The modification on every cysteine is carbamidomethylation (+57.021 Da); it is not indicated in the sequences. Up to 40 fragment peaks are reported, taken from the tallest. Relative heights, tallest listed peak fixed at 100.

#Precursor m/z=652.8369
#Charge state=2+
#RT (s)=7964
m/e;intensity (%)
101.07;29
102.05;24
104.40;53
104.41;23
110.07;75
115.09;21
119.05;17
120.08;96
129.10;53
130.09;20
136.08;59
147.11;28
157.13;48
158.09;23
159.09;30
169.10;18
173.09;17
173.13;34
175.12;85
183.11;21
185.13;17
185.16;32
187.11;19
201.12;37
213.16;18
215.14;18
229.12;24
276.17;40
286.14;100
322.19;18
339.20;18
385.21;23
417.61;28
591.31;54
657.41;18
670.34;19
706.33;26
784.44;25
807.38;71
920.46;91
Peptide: GDLVLTDVSETR (secure, 99%)
Mods: none
Theoretical neutral mass: 1303.6620 Da
Error: -2.1 ppm
Intensity explained: 37%
Backbone bonds with an ion: 7 of 11
From protein: LPS ABC transporter, permease protein LptG (lptG, A0ABR4RJX2)
Protein's organism: Bordetella bronchiseptica
Matched peaks:
imm. E	102.05
y_1-NH3	158.09
y_1	175.12
y_2	276.17
b_3	286.14
b_4	385.21
y_5	591.31
y_6	706.33
y_7	807.38
y_8	920.46

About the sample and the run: Source species: Bordetella bronchiseptica. Sample details: material: cells; medium: Stainer-Scholte medium. Enzyme: trypsin. MS/MS acquired on Q Exactive.